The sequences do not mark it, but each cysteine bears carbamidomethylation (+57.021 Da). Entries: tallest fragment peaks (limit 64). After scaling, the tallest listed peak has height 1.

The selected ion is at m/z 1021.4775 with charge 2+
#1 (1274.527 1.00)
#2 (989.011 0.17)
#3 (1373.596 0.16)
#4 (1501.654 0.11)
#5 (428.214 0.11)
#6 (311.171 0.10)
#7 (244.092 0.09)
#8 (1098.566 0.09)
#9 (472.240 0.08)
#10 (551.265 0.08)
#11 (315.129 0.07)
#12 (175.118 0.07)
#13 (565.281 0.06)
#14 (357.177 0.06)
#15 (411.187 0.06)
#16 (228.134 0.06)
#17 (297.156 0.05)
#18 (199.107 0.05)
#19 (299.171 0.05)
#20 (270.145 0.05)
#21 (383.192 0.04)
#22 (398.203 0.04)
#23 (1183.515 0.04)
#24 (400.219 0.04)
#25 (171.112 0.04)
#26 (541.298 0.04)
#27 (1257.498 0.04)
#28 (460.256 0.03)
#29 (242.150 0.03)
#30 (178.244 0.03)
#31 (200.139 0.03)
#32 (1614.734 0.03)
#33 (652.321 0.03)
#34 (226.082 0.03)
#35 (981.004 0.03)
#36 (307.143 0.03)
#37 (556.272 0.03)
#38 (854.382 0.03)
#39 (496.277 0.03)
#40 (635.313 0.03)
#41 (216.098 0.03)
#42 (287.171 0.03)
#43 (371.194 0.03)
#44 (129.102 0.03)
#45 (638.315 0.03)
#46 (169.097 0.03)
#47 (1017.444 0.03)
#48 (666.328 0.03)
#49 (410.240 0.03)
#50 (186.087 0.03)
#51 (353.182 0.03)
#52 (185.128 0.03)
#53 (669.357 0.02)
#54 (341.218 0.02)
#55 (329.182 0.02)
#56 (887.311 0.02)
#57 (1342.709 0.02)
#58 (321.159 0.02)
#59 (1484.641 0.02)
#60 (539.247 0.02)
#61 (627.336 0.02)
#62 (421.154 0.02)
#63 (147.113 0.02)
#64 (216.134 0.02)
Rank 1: IANELQVPCYCYE(+14.02)AAAR
Probability correct: 80%
Labelled peaks: 175.118: y1, 185.128: b2, 186.087: internal AN, 200.139: internal QV-CO, 216.098: internal NE-CO, 226.082: internal NE-H2O, 228.134: internal QV, 242.150: internal LQ, 244.092: internal NE, 299.171: b3, 315.129: internal ANE, 341.218: internal LQV, 353.182: internal ELQ-H2O, 357.177: internal NEL, 371.194: internal ELQ, 400.219: a4, 411.187: b4-NH3, 421.154: internal PCY, 428.214: b4, 541.298: b5, 669.357: b6, 854.382: y7, 887.311: internal PCYCYE(+14.02), 1017.444: y8, 1257.498: y10-NH3, 1274.527: y10, 1373.596: y11, 1484.641: y12-NH3, 1501.654: y12, 1614.734: y13

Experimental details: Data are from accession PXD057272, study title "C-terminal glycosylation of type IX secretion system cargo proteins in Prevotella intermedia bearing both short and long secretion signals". Organism: Prevotella intermedia ATCC 25611 = DSM 20706. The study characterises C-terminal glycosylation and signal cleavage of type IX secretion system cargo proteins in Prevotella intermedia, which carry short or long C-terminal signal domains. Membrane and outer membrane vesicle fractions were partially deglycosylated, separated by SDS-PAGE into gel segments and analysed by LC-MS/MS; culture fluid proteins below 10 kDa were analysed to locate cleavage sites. Sample conditions: strain: ATCC 25611; medium: brain-heart infusion and tryptic soy broth with hemin, vitamin K and cysteine; time: 24 h growth. The proteins had been digested by trypsin. The experiment used Orbitrap Fusion Lumos as its mass spectrometer.